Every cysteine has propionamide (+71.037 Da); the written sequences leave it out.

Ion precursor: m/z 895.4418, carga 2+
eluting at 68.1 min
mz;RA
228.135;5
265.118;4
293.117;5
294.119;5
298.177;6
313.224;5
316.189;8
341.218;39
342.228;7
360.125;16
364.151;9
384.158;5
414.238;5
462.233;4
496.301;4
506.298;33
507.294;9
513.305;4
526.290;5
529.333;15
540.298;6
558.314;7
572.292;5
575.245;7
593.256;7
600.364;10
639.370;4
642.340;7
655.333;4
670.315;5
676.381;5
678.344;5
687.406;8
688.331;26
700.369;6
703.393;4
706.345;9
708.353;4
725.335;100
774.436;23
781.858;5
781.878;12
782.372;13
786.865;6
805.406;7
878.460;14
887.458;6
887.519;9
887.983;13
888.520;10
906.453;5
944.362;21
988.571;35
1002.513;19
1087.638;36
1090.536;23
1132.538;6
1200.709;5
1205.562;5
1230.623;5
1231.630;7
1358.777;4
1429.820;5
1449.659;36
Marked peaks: 506.30 (y4) | 708.35 (y6 +SD) | 878.46 (y8 +GL) | 1090.54 (y10 +PN(+0.98)) | 1205.56 (y11 +D) | 1449.66 (y13 +PM(+15.99)) | 725.34 (y13++) | 781.88 (y14++ +I) | 228.14 (b2 +NL) | 341.22 (b3 +I) | 313.22 (a3) | 360.13 (internal PM(+15.99)D) | 782.37 (y14++ isotope)
Hits:
* NLIPM(+15.99)DPN(+0.98)GLSDPYVK - favoured
* NLIP(+15.99)MDPN(+0.98)GLSDPYVK - outside chance
These differ only in where the modification sits.
Neutral mass: 1788.869 Da

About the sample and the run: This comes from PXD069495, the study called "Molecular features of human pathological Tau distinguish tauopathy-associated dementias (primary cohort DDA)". Species sampled: Homo sapiens. Sample conditions: material: cerebral cortex; clinical group: chronic traumatic encephalopathy; extract: sarkosyl-insoluble fraction. The protease here was trypsin. Which instrument? timsTOF Pro.